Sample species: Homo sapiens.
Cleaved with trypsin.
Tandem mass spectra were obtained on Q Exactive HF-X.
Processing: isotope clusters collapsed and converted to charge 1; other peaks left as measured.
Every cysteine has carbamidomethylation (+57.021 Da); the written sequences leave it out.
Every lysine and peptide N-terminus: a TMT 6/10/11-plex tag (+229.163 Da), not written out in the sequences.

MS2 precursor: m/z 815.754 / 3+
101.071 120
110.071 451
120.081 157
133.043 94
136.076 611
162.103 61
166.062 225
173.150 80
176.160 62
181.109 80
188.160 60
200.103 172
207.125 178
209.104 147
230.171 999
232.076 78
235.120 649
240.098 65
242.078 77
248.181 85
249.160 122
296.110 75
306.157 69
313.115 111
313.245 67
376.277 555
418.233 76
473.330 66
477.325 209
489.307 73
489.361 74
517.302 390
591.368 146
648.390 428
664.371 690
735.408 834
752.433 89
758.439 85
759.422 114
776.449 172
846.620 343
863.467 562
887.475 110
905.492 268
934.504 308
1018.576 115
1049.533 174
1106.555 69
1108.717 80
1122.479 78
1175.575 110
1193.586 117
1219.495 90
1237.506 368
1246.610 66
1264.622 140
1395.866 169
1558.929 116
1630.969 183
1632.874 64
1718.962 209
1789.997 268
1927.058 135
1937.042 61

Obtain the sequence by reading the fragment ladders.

Precursor: m/z 815.754; charge: 3+; neutral mass: 2444.240 Da.

y ions in order from the C-terminus, measured from water plus a proton (19.018):
y1 376.277: +357.259 = K(+229.16)
y2 477.325: +101.048 = T
y3 591.368: +114.043 = N
y4 648.390: +57.022 = G
y5 776.449: +128.059 = Q
y6 905.492: +129.043 = E
y7 1018.576: +113.084 = L/I
Step from the final y ion to the whole peptide (MH+): 1426.67 = an unresolved gap

Stepping through the b ions from the N-terminus, beginning from a proton (1.007):
b2 418.233: +417.226 = a gap that fits G + M, or S + T, after taking off the terminal +229.16 (order open)
b3 517.302: +99.069 = V
b4 664.371: +147.069 = F
b5 735.408: +71.037 = A
b6 863.467: +128.059 = Q
b7 934.504: +71.037 = A
b8 1049.533: +115.029 = D
b9 1106.555: +57.022 = G
b10 1193.586: +87.031 = S
b11 1264.622: +71.036 = A

Given the precursor mass, the b ion at 1264.622 and the y ion at 1018.576 break bonds that are 163.06 apart: Y

Combined: <gap 417.226>VFAQADGSAYLEQGNTK. These steps give only the mass of each gap. L = Leu or Ile.

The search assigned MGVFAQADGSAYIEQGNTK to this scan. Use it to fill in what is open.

417.226: [TMT6plex]-MG, 417.225 by calculation
Peptide mass: 2444.241 Da (calculated).

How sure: 0.99
Peaks accounted for:
| m/z | ion |
|---|---|
| 101.071 | immonium Q |
| 120.081 | immonium F |
| 136.076 | immonium Y |
| 200.103 | internal AQ |
| 230.171 | intact tag |
| 376.277 | y1 |
| 418.233 | b2 |
| 477.325 | y2 |
| 489.307 | a3 |
| 517.302 | b3 |
| 591.368 | y3 |
| 648.390 | y4 |
| 664.371 | b4 |
| 735.408 | b5 |
| 758.439 | y5-H2O |
| 759.422 | y5-NH3 |
| 776.449 | y5 |
| 863.467 | b6 |
| 887.475 | y6-H2O |
| 905.492 | y6 |
| 934.504 | b7 |
| 1018.576 | y7 |
| 1049.533 | b8 |
| 1106.555 | b9 |
| 1175.575 | b10-H2O |
| 1193.586 | b10 |
| 1246.610 | b11-H2O |
| 1264.622 | b11 |